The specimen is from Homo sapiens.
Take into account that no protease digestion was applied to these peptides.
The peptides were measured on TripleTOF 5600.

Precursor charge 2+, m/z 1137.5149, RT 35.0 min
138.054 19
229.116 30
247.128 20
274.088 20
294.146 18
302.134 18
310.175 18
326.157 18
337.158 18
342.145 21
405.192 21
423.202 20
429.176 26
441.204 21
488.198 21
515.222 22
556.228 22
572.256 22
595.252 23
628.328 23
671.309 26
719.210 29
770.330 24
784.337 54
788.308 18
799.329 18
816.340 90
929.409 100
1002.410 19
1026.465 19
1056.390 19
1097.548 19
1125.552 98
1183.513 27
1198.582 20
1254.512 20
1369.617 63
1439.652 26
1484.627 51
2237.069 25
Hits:
* WDGRDGELPVEDDIDLSDVE	strong
Modifications: none; Precursor error: +7.9 ppm; Species: Homo sapiens; Precursor neutral mass: 2273.015 Da; Order not fixed by the main ion series: W1-R4, D5-E7, E11-D12, D15-D18, V19-E20
Assigned peaks: y2-H2O = 229.116, y2 = 247.128, int(SDV) = 302.134, int(PVED) = 441.204, b4 = 515.222, int(PVEDD) = 556.228, b14^2 = 799.329, b7 = 816.340, b8 = 929.409, y9-H2O = 1002.410, b9 = 1026.465, a10 = 1097.548, b10 = 1125.552, b12 = 1369.617, b13 = 1484.627